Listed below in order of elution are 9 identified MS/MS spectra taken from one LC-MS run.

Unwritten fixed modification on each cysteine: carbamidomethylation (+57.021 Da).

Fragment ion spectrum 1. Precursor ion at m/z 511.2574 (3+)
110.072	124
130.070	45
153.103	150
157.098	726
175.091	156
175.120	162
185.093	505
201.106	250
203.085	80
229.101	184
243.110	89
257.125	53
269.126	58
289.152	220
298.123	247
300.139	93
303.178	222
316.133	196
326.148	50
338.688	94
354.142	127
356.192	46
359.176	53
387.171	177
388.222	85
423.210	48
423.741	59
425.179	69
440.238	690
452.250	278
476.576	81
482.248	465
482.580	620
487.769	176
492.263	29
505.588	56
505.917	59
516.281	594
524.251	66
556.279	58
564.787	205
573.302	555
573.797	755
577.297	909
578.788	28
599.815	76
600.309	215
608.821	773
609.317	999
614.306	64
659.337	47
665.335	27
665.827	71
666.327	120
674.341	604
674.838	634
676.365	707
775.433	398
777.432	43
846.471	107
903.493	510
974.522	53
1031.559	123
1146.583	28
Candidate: SPMANGAGAVVHHQR
Certainty: 99%
Assigned peaks: H immonium = 110.072, a2+ = 157.098, internal MA-CO = 175.091, y1+ = 175.120, b2+ = 185.093, internal PM-CO = 201.106, internal MA = 203.085, internal PM = 229.101, internal ANG = 243.110, internal GAGA = 257.125, y4++ = 289.152, b3-H2O+ = 298.123, internal PMA = 300.139, y2+ = 303.178, b3+ = 316.133, y5++ = 338.688, a4+ = 359.176, b4+ = 387.171, y6++ = 388.222, y3-NH3+ = 423.210, y7++ = 423.741, y3+ = 440.238, y8++ = 452.250, y14+++ = 482.248, y14+++ isotope = 482.580, y9++ = 487.769, precursor-NH3+++ = 505.588, y10++ = 516.281, y11-NH3++ = 564.787, y11++ = 573.302, y4+ = 577.297, y12-NH3++ = 600.309, y12++ = 608.821, y12++ isotope = 609.317, y5-NH3+ = 659.337, y13-NH3++ = 665.827, y13++ = 674.341, y13++ isotope = 674.838, y5+ = 676.365, y6+ = 775.433, y7+ = 846.471, y8+ = 903.493, y9+ = 974.522, y10+ = 1031.559

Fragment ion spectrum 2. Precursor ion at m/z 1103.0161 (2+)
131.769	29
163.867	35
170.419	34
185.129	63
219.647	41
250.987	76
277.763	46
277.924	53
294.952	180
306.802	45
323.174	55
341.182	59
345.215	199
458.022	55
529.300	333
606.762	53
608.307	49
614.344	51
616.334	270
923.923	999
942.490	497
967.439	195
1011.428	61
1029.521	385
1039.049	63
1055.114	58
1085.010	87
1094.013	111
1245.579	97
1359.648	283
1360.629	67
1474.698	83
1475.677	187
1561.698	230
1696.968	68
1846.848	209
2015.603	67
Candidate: LASSPSTSDGGTDSPGTASPSPTK
Certainty: 90%
Assigned peaks: b2+ = 185.129, b4-H2O+ = 341.182, y3+ = 345.215, y5+ = 529.300, y6+ = 616.334, y20++ = 923.923, y10+ = 942.490, y21++ = 967.439, y11+ = 1029.521, precursor-H2O++ = 1094.013, y13+ = 1245.579, y15+ = 1359.648, y17+ = 1561.698, y20+ = 1846.848

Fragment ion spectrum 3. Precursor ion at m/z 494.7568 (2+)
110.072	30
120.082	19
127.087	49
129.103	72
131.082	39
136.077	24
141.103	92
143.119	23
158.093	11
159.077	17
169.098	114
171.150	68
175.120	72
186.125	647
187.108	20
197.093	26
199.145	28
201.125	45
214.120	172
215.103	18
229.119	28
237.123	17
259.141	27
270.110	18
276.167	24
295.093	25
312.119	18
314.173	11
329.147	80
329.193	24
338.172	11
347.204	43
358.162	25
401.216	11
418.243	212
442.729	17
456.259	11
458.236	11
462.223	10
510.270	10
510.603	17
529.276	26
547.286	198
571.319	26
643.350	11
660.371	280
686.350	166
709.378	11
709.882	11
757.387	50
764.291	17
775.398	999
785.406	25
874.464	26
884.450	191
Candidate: NVDLEAATR
Certainty: 99%
Assigned peaks: y1-NH3+ = 158.093, y1+ = 175.120, a2+ = 186.125, internal VD-CO = 187.108, b2-NH3+ = 197.093, internal DL-CO = 201.125, b2+ = 214.120, internal VD = 215.103, internal DL = 229.119, y2-NH3+ = 259.141, y2+ = 276.167, b3-NH3+ = 312.119, internal LEA = 314.173, b3+ = 329.147, y3-H2O+ = 329.193, y3+ = 347.204, internal DLE = 358.162, y4-NH3+ = 401.216, y4+ = 418.243, y5-H2O+ = 529.276, y5+ = 547.286, y6-NH3+ = 643.350, y6+ = 660.371, y7-H2O+ = 757.387, y7+ = 775.398, y8+ = 874.464

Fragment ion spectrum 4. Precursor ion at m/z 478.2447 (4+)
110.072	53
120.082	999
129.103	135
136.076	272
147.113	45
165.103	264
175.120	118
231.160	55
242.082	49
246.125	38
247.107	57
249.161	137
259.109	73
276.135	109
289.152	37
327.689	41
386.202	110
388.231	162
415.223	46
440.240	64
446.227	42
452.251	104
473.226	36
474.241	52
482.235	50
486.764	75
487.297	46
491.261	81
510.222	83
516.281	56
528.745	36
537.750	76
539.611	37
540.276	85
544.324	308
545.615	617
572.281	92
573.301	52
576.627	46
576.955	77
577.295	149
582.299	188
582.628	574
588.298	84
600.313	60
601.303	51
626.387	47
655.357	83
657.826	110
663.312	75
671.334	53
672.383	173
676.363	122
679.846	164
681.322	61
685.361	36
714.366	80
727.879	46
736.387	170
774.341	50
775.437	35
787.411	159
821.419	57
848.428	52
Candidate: FQYIDRDGKDQGVNVR
Certainty: 99%
Assigned peaks: F immonium = 120.082, Y immonium = 136.076, y1+ = 175.120, b2-NH3+ = 259.109, b2+ = 276.135, y3+ = 388.231, y11+++ = 415.223, y9++ = 486.764, y4+ = 487.297, y13+++ = 491.261, y5+ = 544.324, y14+++ = 545.615, y15+++ = 588.298, y6-NH3+ = 655.357, y12-NH3++ = 671.334, y6+ = 672.383, y12++ = 679.846, y13-NH3++ = 727.879, y13++ = 736.387, y7+ = 787.411

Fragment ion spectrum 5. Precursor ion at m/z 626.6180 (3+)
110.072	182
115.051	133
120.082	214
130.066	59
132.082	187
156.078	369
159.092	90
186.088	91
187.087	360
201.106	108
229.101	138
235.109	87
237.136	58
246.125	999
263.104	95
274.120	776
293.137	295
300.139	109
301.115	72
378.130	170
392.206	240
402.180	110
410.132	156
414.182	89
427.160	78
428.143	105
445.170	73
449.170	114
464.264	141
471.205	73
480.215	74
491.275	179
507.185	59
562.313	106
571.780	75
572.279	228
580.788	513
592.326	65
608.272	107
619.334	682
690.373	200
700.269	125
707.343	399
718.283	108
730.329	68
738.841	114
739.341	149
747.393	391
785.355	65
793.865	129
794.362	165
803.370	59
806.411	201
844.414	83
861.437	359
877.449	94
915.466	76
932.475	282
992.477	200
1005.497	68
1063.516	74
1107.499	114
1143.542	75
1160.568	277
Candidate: SWQGDGSPMANGAGAVVHH
Certainty: 99%
Assigned peaks: H immonium = 110.072, y1+ = 156.078, W immonium = 159.092, internal QG = 186.088, internal PM-CO = 201.106, internal PM = 229.101, internal VH = 237.136, a2+ = 246.125, b2+ = 274.120, y2+ = 293.137, internal PMA = 300.139, internal QGD = 301.115, y3+ = 392.206, b3+ = 402.180, internal PMAN = 414.182, internal PMANG = 471.205, y4+ = 491.275, y5+ = 562.313, y12-NH3++ = 572.279, y12++ = 580.788, y6+ = 619.334, y7+ = 690.373, b7-H2O+ = 700.269, b7+ = 718.283, y16-NH3++ = 730.329, y16++ = 738.841, y16++ isotope = 739.341, y8+ = 747.393, y17-H2O++ = 793.865, y17-NH3++ = 794.362, y9-NH3+ = 844.414, y9+ = 861.437, y10+ = 932.475, y11+ = 1063.516, y12-NH3+ = 1143.542, y12+ = 1160.568

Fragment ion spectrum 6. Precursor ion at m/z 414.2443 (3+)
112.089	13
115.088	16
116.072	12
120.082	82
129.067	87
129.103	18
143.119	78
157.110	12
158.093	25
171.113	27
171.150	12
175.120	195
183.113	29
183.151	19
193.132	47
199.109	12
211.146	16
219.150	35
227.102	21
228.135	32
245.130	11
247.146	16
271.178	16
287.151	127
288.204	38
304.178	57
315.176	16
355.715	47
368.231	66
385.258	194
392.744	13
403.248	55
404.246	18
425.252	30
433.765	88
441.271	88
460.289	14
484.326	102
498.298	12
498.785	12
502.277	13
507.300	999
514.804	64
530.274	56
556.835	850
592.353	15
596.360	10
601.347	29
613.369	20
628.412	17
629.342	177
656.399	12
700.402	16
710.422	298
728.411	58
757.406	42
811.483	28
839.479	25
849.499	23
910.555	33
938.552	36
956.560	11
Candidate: GAVFRPEVPLR
Certainty: 99%
Assigned peaks: R-NH3 immonium = 112.089, F immonium = 120.082, b2+ = 129.067, internal AV-CO = 143.119, y1-H2O+ = 157.110, y1-NH3+ = 158.093, internal AV = 171.113, y1+ = 175.120, internal PL-CO = 183.151, y3++ = 193.132, internal PE-CO = 199.109, internal PL = 211.146, internal VF-CO = 219.150, internal PE = 227.102, b3+ = 228.135, internal VF = 247.146, y2-NH3+ = 271.178, y2+ = 288.204, internal FR = 304.178, y6++ = 355.715, y3-NH3+ = 368.231, y3+ = 385.258, internal VFR = 403.248, y7-NH3++ = 425.252, y7++ = 433.765, y4+ = 484.326, y8-H2O++ = 498.298, y8-NH3++ = 498.785, y8++ = 507.300, internal FRPE = 530.274, y9++ = 556.835, y10++ = 592.353, y5+ = 613.369, y6+ = 710.422, b7+ = 757.406, y7-NH3+ = 849.499

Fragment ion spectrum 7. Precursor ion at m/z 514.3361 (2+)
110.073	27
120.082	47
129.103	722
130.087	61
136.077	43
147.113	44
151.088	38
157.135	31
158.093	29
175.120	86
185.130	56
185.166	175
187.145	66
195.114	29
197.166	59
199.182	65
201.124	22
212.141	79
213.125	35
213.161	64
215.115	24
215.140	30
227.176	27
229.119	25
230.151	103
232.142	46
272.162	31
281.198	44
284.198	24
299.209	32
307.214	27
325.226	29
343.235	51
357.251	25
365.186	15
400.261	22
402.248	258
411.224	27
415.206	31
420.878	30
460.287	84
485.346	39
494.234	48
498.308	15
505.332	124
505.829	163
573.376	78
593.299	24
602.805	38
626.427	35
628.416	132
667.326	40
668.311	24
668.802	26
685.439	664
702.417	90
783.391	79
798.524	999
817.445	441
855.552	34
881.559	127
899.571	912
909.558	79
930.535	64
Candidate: KTLGILGLGR
Certainty: 99%
Assigned peaks: y1-NH3+ = 158.093, y1+ = 175.120, internal TL-CO = 187.145, internal IL-CO = 199.182, b2-H2O+ = 212.141, b2-NH3+ = 213.125, y2-NH3+ = 215.115, internal TL = 215.140, internal IL = 227.176, b2+ = 230.151, y2+ = 232.142, internal TLG = 272.162, internal LGI = 284.198, b3-H2O+ = 325.226, b3+ = 343.235, b4+ = 400.261, y4+ = 402.248, y5-NH3+ = 498.308, precursor-H2O++ = 505.332, precursor-NH3++ = 505.829, b6+ = 626.427, y6+ = 628.416, y7+ = 685.439, y8+ = 798.524, y9-H2O+ = 881.559, y9+ = 899.571

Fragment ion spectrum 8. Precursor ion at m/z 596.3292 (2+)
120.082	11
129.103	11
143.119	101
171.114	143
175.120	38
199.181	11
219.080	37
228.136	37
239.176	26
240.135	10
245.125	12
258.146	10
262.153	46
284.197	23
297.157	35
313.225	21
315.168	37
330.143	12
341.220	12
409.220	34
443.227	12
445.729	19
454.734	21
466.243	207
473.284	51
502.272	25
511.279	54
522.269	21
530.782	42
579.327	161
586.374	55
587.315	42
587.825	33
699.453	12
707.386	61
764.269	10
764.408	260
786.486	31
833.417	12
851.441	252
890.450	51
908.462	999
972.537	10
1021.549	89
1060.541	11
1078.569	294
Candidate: IGIGSGQLGFSR
Certainty: 99%
Assigned peaks: F immonium = 120.082, a2+ = 143.119, b2+ = 171.114, y1+ = 175.120, internal GIG = 228.136, internal IGS-H2O = 240.135, y2-NH3+ = 245.125, internal IGS = 258.146, y2+ = 262.153, b3+ = 284.197, a4+ = 313.225, internal GIGS = 315.168, internal GSGQ = 330.143, b4+ = 341.220, y3+ = 409.220, y9-H2O++ = 445.729, y9++ = 454.734, y4+ = 466.243, y10-H2O++ = 502.272, y10++ = 511.279, y11-H2O++ = 530.782, y5+ = 579.327, y6+ = 707.386, y7+ = 764.408, y8+ = 851.441, y9-H2O+ = 890.450, y9+ = 908.462, y10+ = 1021.549, y11+ = 1078.569

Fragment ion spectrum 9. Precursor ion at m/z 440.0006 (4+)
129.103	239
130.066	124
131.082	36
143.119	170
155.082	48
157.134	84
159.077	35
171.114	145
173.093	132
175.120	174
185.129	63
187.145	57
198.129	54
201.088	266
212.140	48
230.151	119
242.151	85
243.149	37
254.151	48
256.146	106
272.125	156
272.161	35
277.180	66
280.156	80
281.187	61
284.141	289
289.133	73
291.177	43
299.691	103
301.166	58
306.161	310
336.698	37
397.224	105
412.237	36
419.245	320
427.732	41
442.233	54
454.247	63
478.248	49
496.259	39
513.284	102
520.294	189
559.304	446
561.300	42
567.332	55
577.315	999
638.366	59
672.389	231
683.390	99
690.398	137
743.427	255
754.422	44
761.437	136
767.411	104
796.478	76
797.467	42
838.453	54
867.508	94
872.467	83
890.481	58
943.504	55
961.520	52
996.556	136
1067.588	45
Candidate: TKPWIGLAEALGTLMR
Certainty: 99%
Assigned peaks: internal GT-CO = 131.082, internal IG-CO = 143.119, internal LA-CO = 157.134, internal GT = 159.077, internal IG = 171.114, internal AE-CO = 173.093, y1+ = 175.120, internal LA = 185.129, internal AE = 201.088, b2-H2O+ = 212.140, b2+ = 230.151, internal GLA = 242.151, internal LGT-H2O = 254.151, internal PW-CO = 256.146, internal AEA = 272.125, internal LGT = 272.161, y5-H2O++ = 280.156, internal PW = 284.141, y2-NH3+ = 289.133, y2+ = 306.161, y6-H2O++ = 336.698, internal PWI = 397.224, internal KPW = 412.237, y3+ = 419.245, internal PWIG = 454.247, b4-NH3+ = 496.259, b4+ = 513.284, y4+ = 520.294, y5-H2O+ = 559.304, internal PWIGL = 567.332, y5+ = 577.315, internal PWIGLA = 638.366, y6-H2O+ = 672.389, b6+ = 683.390, y6+ = 690.398, y7-H2O+ = 743.427, y7+ = 761.437, b7+ = 796.478, b8+ = 867.508, y8-H2O+ = 872.467, y8+ = 890.481, y9-H2O+ = 943.504, y9+ = 961.520, b9+ = 996.556, b10+ = 1067.588

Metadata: The sample under study is from Homo sapiens. Fragmentation mode: HCD.